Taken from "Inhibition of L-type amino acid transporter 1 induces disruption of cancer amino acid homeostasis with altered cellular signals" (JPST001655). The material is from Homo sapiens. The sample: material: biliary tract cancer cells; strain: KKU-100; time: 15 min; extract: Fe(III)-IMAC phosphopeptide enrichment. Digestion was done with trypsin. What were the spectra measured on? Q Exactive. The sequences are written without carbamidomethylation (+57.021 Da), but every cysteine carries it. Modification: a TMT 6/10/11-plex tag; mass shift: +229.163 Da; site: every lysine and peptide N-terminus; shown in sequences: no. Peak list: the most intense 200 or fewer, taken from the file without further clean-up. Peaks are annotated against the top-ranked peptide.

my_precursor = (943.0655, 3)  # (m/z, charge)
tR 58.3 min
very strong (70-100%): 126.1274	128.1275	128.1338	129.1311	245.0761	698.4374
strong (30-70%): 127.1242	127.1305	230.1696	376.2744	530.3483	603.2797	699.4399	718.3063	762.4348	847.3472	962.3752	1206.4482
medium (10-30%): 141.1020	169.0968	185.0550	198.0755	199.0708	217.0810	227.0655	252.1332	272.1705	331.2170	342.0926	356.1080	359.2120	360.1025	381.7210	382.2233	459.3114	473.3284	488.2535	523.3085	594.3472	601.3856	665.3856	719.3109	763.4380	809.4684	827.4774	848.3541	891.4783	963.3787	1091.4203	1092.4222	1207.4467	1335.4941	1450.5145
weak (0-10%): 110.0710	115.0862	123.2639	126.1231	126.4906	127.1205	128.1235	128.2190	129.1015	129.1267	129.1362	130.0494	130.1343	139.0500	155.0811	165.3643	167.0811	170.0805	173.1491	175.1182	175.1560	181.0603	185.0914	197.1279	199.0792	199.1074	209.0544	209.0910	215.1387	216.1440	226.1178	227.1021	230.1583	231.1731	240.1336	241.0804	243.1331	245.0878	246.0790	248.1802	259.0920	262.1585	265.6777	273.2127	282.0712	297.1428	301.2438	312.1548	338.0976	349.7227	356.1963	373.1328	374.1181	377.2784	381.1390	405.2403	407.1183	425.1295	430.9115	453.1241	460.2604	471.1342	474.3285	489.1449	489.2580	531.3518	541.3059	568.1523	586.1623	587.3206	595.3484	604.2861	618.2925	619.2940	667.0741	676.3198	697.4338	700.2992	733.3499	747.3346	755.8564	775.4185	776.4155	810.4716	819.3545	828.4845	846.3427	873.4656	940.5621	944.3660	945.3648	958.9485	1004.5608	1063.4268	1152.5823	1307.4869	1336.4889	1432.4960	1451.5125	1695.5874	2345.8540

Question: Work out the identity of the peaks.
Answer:
m/z 698.4374: y_5-CH4SO
m/z 126.1274: reporter ion
m/z 129.1311: reporter ion
m/z 128.1338: reporter ion
m/z 128.1275: reporter ion
m/z 127.1305: reporter ion
m/z 230.1696: tag ion
m/z 962.3752: b_6
m/z 376.2744: y_1
m/z 718.3063: b_4
m/z 762.4348: y_5
m/z 127.1242: reporter ion
m/z 1206.4482: b_8
m/z 530.3483: y_3-CH4SO
m/z 699.4399: y_5-CH4SO isotope
m/z 603.2797: b_3
m/z 847.3472: b_5
m/z 360.1025: int EDD
m/z 459.3114: y_2-CH4SO
m/z 1091.4203: b_7
m/z 381.7210: y_5²⁺
m/z 601.3856: y_4-CH4SO
m/z 594.3472: y_3
m/z 827.4774: y_6-CH4SO
m/z 719.3109: b_4 isotope
m/z 1207.4467: b_8 isotope
m/z 523.3085: y_2
m/z 963.3787: b_6 isotope
m/z 488.2535: b_2
m/z 342.0926: int EDD-H2O
m/z 665.3856: y_4
m/z 763.4380: y_5 isotope
m/z 848.3541: b_5 isotope
m/z 1335.4941: b_9
m/z 331.2170: a_1
m/z 1450.5145: b_10
m/z 382.2233: y_5²⁺ isotope
m/z 891.4783: y_6
m/z 359.2120: b_1
m/z 356.1080: int EDE-H2O
m/z 1092.4222: b_7 isotope
m/z 1063.4268: a_7
m/z 819.3545: a_5
m/z 377.2784: y_1 isotope
m/z 940.5621: y_7-CH4SO
m/z 349.7227: y_5-CH4SO²⁺
m/z 1451.5125: b_10 isotope
m/z 374.1181: int EDE
m/z 828.4845: y_6-CH4SO isotope
m/z 240.1336: int PAA
m/z 489.1449: int EDDE
m/z 531.3518: y_3-CH4SO isotope
m/z 1336.4889: b_9 isotope
m/z 1432.4960: b_10-H2O
m/z 604.2861: b_3 isotope
m/z 595.3484: y_3 isotope
m/z 129.1362: reporter ion
m/z 1004.5608: y_7
m/z 700.2992: b_4-H2O
m/z 126.1231: reporter ion
m/z 1307.4869: a_9
m/z 128.1235: reporter ion
m/z 873.4656: y_6-H2O
m/z 129.1267: reporter ion
m/z 130.1343: reporter ion
m/z 231.1731: tag ion isotope
m/z 262.1585: y_2²⁺
m/z 489.2580: b_2 isotope
m/z 127.1205: reporter ion
m/z 460.2604: a_2
m/z 230.1583: y_2-CH4SO²⁺

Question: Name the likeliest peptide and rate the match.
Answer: EEDDEDEDEDEDEIEPAAM(+15.99)K 99%